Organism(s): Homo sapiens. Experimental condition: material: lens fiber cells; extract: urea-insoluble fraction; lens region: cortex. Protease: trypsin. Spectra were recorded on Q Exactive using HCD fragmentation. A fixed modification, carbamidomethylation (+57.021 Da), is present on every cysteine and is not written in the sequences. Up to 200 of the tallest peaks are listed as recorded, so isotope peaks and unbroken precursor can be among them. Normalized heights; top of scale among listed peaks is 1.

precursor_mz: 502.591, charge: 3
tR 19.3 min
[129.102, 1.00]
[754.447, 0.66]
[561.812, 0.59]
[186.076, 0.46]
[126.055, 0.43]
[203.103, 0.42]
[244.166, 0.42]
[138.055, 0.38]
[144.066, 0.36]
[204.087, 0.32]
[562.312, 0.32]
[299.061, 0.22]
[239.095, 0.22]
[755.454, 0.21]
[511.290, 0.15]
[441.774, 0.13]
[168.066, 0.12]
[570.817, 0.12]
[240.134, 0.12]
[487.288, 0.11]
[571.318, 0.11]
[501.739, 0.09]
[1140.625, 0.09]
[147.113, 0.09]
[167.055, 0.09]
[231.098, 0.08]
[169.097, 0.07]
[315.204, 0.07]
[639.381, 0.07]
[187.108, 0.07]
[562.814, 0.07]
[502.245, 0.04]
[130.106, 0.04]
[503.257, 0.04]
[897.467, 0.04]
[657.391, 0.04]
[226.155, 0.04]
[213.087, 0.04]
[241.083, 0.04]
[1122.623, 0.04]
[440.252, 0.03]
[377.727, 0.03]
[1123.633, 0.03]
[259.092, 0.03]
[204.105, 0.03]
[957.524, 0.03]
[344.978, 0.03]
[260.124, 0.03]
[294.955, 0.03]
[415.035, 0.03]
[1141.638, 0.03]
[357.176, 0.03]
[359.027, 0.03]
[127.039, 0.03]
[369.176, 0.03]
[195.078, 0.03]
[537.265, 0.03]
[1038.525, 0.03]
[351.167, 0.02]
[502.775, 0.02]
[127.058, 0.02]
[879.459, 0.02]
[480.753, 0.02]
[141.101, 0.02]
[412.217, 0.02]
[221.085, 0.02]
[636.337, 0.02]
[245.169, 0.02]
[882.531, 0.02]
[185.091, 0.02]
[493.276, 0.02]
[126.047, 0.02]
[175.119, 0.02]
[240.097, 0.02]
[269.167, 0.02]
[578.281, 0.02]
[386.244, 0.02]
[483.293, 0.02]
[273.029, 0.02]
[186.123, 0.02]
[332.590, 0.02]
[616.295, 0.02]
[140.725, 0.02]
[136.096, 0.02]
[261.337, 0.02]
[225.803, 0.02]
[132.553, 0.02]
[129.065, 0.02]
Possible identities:
- EEKPAVT[Glycan:O-HexNAc1Hex1]AAPK [90%]
PTMs: O-linked sugar of composition HexNAc1Hex1 on T7 | Matched intensity: 62% | Backbone bonds with an ion: 8 of 10 | Protein: Alpha-crystallin B chain (CRYAB, P02511) | Protein positions: 164-174 | Taxon: Homo sapiens | Precursor neutral mass: 1504.751 Da
Peak assignments:
129.102  y1-H2O
130.106  y1-H2O 13C
138.055  HexNAc fragment oxonium
141.101  int. PA-CO
144.066  HexNAc fragment oxonium
147.113  y1
168.066  HexNAc-2H2O oxonium
169.097  int. PA
185.091  b3-H2O²⁺
186.076  HexNAc-H2O oxonium
204.087  HexNAc oxonium
226.155  y2-H2O
231.098  a2
240.134  int. AAP
241.083  b2-H2O
244.166  y2
245.169  y2 13C
259.092  b2
315.204  y3
369.176  b3-H2O
377.727  y8²⁺
386.244  y4
440.252  int. PAVTA
441.774  y9²⁺
487.288  y5
511.290  int. PAVTAA
537.265  b5-H2O
570.817  Y0²⁺
571.318  Y0²⁺ 13C
636.337  b6-H2O
639.381  y7-H2O
657.391  y7
754.447  y8
755.454  y8 13C
879.459  b9-H2O
897.467  b9
1140.625  Y0
1141.638  Y0 13C